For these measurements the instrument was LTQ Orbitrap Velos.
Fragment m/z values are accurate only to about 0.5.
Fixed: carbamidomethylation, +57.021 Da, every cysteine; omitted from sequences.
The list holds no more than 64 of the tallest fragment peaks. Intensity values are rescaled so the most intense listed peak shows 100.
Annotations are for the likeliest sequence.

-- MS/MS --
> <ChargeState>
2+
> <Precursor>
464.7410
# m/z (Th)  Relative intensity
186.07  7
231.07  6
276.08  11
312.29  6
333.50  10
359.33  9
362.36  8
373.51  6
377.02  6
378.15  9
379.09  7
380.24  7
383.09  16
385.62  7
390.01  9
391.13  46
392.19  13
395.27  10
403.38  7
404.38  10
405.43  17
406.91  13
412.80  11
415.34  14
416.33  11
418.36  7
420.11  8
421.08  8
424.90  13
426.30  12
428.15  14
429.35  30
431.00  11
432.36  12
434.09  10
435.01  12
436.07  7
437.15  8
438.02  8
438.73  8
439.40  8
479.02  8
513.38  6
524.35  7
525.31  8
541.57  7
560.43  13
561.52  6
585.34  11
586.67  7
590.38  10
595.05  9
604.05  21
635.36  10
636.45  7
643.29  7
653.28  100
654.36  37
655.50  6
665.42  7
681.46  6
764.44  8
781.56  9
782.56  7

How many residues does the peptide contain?
Length: 7 residues.

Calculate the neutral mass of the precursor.
The calculation (m/z − 1.00728) × 2 returns 927.467 Da.

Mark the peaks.
653.28: y5; 391.13: y6 2+; 276.08: y2 or b2; 654.36: y5 iso1

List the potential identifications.
M[Oxidation]KVFMEK
Confidence in the match: 0.95

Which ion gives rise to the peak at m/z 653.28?
m/z 653.28 is y5: the last 5 residues (VFMEK), charge 1+.

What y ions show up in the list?
y5 and y6.